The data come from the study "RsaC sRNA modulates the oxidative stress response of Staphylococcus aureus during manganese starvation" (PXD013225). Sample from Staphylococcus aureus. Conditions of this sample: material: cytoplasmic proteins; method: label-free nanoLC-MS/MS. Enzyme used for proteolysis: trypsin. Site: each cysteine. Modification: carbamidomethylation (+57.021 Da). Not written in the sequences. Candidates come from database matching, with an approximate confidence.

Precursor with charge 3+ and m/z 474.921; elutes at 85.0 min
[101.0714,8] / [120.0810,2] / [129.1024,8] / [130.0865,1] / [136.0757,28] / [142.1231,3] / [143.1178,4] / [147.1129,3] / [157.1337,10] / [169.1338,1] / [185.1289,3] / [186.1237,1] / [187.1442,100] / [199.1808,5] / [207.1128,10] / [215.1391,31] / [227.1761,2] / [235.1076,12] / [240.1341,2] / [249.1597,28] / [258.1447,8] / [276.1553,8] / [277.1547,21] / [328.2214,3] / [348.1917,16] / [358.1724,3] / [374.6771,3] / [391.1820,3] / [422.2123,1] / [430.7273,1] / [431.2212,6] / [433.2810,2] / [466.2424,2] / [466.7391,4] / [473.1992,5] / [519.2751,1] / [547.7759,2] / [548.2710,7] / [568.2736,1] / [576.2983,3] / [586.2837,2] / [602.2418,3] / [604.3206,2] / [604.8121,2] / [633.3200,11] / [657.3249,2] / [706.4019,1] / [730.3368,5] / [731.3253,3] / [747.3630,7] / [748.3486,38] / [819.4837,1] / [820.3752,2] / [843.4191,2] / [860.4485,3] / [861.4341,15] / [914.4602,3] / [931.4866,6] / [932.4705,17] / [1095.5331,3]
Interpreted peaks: {"imm(Y)": 136.0757, "y5": 633.3200, "y1-H2O": 129.1024, "y2": 276.1553, "y2-H2O": 258.1447, "y6": 747.3630, "y6-NH3": 730.3368, "y7": 860.4485, "y3": 391.1820, "y1": 147.1129, "y7-NH3": 843.4191, "y1-NH3": 130.0865, "y7 2+": 430.7273, "y7-NH3 2+": 422.2123}
Top hit: YGKITINLEDEK (99%)
PTMs: none; Calculated monoisotopic mass: 1421.7402 Da; Explained intensity: 19%; Bonds covered: 6 of 11; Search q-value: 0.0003; Protein: Superantigen-like protein SSL7 (TMSFP482_03710, A0A5S9C380); Residues: 186-197; Measured neutral mass: 1421.741 Da; Residues the ladder does not order: Y1-T5, L8-E9